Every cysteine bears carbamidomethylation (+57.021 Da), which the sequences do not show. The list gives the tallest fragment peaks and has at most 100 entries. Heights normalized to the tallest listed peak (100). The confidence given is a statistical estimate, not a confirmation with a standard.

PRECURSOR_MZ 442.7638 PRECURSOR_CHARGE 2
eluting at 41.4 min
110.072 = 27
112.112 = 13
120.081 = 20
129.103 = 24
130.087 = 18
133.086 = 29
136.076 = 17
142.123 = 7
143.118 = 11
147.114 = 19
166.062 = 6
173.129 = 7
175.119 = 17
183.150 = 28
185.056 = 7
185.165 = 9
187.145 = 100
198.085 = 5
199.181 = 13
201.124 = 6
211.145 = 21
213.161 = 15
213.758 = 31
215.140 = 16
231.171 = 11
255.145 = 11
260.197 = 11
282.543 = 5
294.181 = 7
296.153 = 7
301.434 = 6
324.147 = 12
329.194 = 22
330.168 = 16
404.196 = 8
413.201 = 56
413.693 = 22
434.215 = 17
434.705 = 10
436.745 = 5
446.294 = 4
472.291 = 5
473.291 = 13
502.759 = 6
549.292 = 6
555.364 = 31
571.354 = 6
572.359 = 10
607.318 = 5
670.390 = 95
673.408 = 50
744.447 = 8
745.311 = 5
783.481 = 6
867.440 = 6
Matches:
1. TLDLLGPR (prob. 0.98)
Molecular formula: C39H69N11O12; Calculated mass: 883.5127 Da; Matched intensity: 33%; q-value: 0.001; Source protein: Collagen alpha-1(XII) chain (col12a1a, A0AB32TBL0); Position in protein: 2112-2119; Protein's organism: Danio rerio; Precursor neutral mass: 883.513 Da; Residues whose order the peaks leave open: G6-P7
Identified fragments:
| m/z | ion |
|---|---|
| 187.145 | a2 |
| 670.390 | y6 |
| 555.364 | y5 |
| 329.194 | y3 |
| 175.119 | y1 |
| 330.168 | b3 |
| 215.140 | b2 |
| 255.145 | y2-17 |
| 783.481 | y7 |

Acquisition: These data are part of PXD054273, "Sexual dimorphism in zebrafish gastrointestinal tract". The sample under study is from Danio rerio. Conditions of this sample: material: gastrointestinal tract. The digest was prepared with trypsin. Acquisition: HCD on Q Exactive HF.